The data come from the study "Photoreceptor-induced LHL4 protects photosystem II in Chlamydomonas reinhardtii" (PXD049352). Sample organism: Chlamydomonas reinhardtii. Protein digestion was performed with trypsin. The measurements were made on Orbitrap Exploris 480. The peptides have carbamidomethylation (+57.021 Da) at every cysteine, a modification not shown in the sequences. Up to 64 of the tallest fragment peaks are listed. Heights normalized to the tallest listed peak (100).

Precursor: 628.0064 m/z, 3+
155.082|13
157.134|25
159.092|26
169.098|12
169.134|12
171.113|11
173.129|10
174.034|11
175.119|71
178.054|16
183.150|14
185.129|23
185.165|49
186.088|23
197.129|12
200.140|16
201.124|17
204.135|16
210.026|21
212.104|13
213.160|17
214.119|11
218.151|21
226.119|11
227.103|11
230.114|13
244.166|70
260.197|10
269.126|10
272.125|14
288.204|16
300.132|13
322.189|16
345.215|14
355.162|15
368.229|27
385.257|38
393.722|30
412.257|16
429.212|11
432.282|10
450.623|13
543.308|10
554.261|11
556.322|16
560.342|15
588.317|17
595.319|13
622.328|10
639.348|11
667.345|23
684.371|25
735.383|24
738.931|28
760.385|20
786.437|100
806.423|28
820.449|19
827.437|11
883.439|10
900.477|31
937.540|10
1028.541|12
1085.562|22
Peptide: LAANTAAALGGANPEQTLAK
Confidence in the match: high, 90%
Elemental formula: C80H136N24O28
Calculated monoisotopic mass: 1880.9956 Da
Share of listed intensity explained: 35%
Bonds covered: 9 of 19
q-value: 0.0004
Observed mass: 1880.997 Da
Order not shown by the fragments: L1-A2, A3-A8, G11-A12, P14-E15, T17-L18, A19-K20
Ions assigned:
- y2 +AK, 218.151
- y4 +TL, 432.282
- y5 +Q, 560.342
- y7 +PE, 786.437
- y7^2, 393.722
- y8 +N, 900.477
- y10 +GA, 1028.541
- y11 +G, 1085.562
- b2 +LA, 185.129
- b8, 684.371
- y2-H2O, 200.140
- y2-NH3, 201.124
- b7-H2O, 595.319
- b8-NH3, 667.345
- a2, 157.134
- precursor-NH3^3, 622.328
- int GGA, 186.088
- int AAA, 214.119
- int GGAN, 300.132
- int PEQ, 355.162